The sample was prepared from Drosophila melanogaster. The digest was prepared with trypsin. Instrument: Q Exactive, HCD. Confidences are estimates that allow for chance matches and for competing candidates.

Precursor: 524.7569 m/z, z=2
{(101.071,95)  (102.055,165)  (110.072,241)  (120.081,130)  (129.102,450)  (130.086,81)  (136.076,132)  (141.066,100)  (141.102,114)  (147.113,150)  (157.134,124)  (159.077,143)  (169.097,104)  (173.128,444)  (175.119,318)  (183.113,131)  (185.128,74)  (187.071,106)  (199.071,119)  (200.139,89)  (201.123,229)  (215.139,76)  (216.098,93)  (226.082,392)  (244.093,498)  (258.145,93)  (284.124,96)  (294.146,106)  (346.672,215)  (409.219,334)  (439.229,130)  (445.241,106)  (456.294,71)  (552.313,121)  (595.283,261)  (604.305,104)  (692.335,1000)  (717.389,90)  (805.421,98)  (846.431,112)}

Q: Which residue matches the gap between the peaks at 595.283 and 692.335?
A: A difference of 97.052 is observed; it matches proline (P), residue mass 97.053.

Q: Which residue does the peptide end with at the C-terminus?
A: Arginine [R].

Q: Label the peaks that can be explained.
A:
| m/z | ion |
|---|---|
| 175.119 | y1 +R |
| 409.219 | y3 +YA |
| 595.283 | y5 +AD |
| 692.335 | y6 +P |
| 346.672 | y6²⁺ |
| 805.421 | y7 +L |
| 244.093 | b2 +EN |
| 226.082 | b2-H2O |
| 102.055 | a1 |
| 216.098 | a2 |
| 141.102 | internal PA-CO |
| 159.077 | internal AD-CO |
| 169.097 | internal PA |
| 187.071 | internal AD |
| 284.124 | internal PAD |
| 136.076 | immonium Y |

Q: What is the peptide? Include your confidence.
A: ENLPADYAR
How sure: very high, 99%
Not ruled out: none found

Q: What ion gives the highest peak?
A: It is y6 at m/z 692.335: the last 6 residues (PADYAR), charge 1+.

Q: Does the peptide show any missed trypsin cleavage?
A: Zero missed sites.

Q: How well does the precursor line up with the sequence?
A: The theoretical m/z is 524.7565, which gives an error of +0.7 ppm.

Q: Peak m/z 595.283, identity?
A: m/z 595.283 is identified as y5, representing the last 5 residues (ADYAR), charge 1+.